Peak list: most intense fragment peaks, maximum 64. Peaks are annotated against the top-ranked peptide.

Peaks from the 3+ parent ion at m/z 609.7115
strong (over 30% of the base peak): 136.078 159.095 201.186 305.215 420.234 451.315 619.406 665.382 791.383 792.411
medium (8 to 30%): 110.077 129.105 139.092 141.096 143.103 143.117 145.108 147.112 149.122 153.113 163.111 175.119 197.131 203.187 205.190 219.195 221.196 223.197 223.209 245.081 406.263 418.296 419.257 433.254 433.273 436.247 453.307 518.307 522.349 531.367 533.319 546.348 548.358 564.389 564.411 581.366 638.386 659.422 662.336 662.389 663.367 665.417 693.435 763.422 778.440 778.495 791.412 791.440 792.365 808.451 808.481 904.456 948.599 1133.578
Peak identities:
- b1, 419.257
- y1, 451.315
- y2, 522.349
- y3, 619.406
- b3, 665.382
- b6, 948.599
Interpretation: [iTRAQ8plex]-NVFLLGFIPAK[iTRAQ8plex] (almost certain)
Mass error: -8.4 ppm
Bonds covered: 6 of 10
Protein: Upf1 domain-containing protein (UPF1, A0ABI8AFG5)
Location: 191-201
Organism: Felis catus
Neutral mass: 1826.113 Da
Stretches of unproven order: V2-F3, L4-G6, F7-I8

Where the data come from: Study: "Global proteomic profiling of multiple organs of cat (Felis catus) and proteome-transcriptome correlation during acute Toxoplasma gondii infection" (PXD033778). Sample source (organism): Felis catus. Conditions of this sample: time: 7 days post-infection. Proteolysis was carried out with trypsin. Spectrometer: TripleTOF 5600.